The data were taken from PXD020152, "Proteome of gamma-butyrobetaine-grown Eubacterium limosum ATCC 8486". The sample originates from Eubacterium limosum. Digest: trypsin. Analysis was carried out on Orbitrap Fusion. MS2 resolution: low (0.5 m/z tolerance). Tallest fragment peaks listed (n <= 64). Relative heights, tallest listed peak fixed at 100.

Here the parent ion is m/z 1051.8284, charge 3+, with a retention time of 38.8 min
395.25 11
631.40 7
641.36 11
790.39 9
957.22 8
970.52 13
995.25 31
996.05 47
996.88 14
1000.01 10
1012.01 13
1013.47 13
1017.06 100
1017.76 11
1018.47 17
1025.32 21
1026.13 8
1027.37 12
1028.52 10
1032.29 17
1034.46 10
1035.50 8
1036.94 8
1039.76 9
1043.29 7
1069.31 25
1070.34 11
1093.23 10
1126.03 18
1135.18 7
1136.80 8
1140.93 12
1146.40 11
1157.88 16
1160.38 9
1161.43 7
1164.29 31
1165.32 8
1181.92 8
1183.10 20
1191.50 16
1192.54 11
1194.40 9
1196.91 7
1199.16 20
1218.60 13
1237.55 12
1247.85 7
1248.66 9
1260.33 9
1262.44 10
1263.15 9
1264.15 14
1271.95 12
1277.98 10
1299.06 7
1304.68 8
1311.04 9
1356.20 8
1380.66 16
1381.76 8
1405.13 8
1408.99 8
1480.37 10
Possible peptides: {"LEDTPAYINFPGTEDSVNYGESIFVGYR": "90%"}
PTMs: none
Calculated monoisotopic mass: 3152.4615 Da
Explained intensity: 40%
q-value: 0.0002
Neutral mass: 3152.463 Da
Order taken from the database: L1-A6, G12-V17, N18-Y19, E21-I23, F24-V25, Y27-R28
Matched peaks: 395.25 -> y3; 641.36 -> y5; 970.52 -> y8; 1027.37 -> y9; 1304.68 -> y11; 995.25 -> y18(2+); 1069.31 -> y19(2+); 1126.03 -> y20(2+); 1264.15 -> y22(2+); 790.39 -> b7; 1017.06 -> b9; 1164.29 -> b10; 631.40 -> b11(2+); 1408.99 -> b26(2+); 1146.40 -> b10-18; 1191.50 -> b22-18(2+); 1247.85 -> b23-18(2+); 1028.52 -> y9 iso1; 1165.32 -> b10 iso1